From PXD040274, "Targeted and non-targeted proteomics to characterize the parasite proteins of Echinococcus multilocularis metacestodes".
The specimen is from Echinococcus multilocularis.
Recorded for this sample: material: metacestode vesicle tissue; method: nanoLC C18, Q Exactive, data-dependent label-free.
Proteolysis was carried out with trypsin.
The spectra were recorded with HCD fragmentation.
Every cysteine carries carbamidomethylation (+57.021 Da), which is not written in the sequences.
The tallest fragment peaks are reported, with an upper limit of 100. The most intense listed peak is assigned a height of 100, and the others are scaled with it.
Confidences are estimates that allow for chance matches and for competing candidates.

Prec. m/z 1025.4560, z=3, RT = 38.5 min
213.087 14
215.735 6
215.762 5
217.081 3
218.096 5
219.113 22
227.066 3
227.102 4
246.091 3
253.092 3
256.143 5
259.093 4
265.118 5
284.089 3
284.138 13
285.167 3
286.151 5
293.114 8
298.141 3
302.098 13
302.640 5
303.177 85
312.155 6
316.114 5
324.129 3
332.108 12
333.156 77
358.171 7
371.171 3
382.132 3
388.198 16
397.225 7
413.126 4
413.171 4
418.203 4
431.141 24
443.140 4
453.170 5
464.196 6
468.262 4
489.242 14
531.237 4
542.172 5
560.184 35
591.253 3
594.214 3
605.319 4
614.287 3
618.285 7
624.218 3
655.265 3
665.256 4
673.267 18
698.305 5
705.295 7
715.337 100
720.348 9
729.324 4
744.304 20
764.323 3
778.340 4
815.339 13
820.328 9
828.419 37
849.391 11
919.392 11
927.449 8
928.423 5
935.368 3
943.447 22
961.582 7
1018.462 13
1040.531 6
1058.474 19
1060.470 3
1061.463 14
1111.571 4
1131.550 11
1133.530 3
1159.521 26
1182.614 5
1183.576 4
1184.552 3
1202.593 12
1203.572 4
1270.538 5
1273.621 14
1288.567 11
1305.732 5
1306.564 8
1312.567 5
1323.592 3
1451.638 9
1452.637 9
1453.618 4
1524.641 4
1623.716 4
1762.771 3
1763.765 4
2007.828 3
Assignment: FANMPWIAHDEPDVYETDDLPEADQR (almost certain)
PTMs: none | Elemental formula: C135H192N34O47S | Monoisotopic mass: 3073.3400 Da | Bonds covered: 16 of 25 | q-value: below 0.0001 | Organism: Echinococcus multilocularis | Order not fixed by the main ion series: F1-A2, P5-E11, P12-D13, Q25-R26
Peak assignments: 213.087 = int(PD), 217.081 = int(TD), 218.096 = int(NM-CO), 219.113 = b2, 227.102 = int(EP), 246.091 = int(NM), 253.092 = int(HD), 256.143 = int(PW-CO), 265.118 = int(YE-CO), 284.138 = int(PW), 285.167 = y2-H2O, 286.151 = y2-NH3, 293.114 = int(YE), 298.141 = int(PEA), 303.177 = y2, 312.155 = int(PDV), 316.114 = int(EAD), 324.129 = int(AHD), 332.108 = int(TDD), 333.156 = b3, 358.171 = y6^2+, 382.132 = int(HDE), 397.225 = int(PWI), 418.203 = y3, 453.170 = int(AHDE), 464.196 = b4, 468.262 = int(PWIA), 489.242 = y4, 605.319 = int(PWIAH), 618.285 = y5, 698.305 = y6-NH3, 715.337 = y6, 720.348 = int(PWIAHD), 729.324 = b6-H2O, 828.419 = y7, 943.447 = y8, 1058.474 = y9, 1159.521 = y10, 1270.538 = y11-H2O, 1288.567 = y11, 1312.567 = b11, 1451.638 = y12, 1452.637 = y12 13C, 1524.641 = b13, 1623.716 = b14, 1762.771 = y15, 1763.765 = y15 13C